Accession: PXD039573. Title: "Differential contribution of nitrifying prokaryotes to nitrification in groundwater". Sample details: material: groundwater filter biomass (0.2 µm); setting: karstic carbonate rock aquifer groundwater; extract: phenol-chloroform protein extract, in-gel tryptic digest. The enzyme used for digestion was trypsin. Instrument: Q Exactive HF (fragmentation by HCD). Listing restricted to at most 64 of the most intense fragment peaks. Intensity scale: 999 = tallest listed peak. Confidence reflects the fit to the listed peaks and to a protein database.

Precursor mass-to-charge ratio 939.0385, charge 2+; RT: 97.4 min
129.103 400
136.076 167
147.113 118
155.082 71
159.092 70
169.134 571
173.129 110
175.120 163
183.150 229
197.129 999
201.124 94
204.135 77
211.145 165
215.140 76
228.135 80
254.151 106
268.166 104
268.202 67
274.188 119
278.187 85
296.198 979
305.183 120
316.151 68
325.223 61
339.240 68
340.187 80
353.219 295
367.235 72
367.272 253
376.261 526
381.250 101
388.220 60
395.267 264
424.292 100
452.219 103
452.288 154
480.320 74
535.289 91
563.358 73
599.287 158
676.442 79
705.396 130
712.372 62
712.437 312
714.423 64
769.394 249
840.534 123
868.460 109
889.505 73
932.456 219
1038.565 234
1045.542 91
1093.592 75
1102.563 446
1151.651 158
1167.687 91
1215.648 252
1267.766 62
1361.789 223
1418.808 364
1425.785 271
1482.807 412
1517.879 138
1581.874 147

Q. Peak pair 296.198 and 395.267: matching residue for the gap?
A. The observed gap, 99.069, agrees with the residue mass of valine (V), 99.068.

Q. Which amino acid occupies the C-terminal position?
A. It is lysine (K).

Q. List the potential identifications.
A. {"VPVVGPILGLYGLFM[+15.9949]TGK": 0.99}

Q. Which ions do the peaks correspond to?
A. y1-H2O (129.103); Imm-Y (136.076); y1 (147.113); internal GP (155.082); a2 (169.134); internal PI-CO (183.150); b2 (197.129); y2 (204.135); internal PI (211.145); internal VGP (254.151); internal GPI (268.166); a3 (268.202); b3-H2O (278.187); b3 (296.198); y3 (305.183); internal PVVG (353.219); internal VGPI (367.235); a4 (367.272); internal GPIL (381.250); y4-CH4SO (388.220); b4 (395.267); a5 (424.292); y4 (452.219); b5 (452.288); y5-CH4SO (535.289); internal PVVGPI (563.358); y5 (599.287); y7-CH4SO (705.396); y6 (712.372); y7 (769.394); y8-CH4SO (868.460); y17(2+) (889.505); y8 (932.456); y10-CH4SO (1038.565); y9 (1045.542); y10 (1102.563); y11-CH4SO (1151.651); y11 (1215.648); y13-CH4SO (1361.789); y14-CH4SO (1418.808); y13 (1425.785); y14 (1482.807); y15-CH4SO (1517.879); y15 (1581.874)

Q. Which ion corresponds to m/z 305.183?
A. m/z 305.183 is labelled y3, which refers to the last 3 residues (TGK), charge 1+.

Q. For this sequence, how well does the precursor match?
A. Theory gives m/z 939.0339; the error is then +4.9 ppm.

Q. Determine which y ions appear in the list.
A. y1, y2, y3, y4, y5, y6, y7, y8, y9, y10, y11, y13, y14, y15 and y17.

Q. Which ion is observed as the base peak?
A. The identity of the m/z 197.129 peak is b2: the first 2 residues (VP), charge 1+.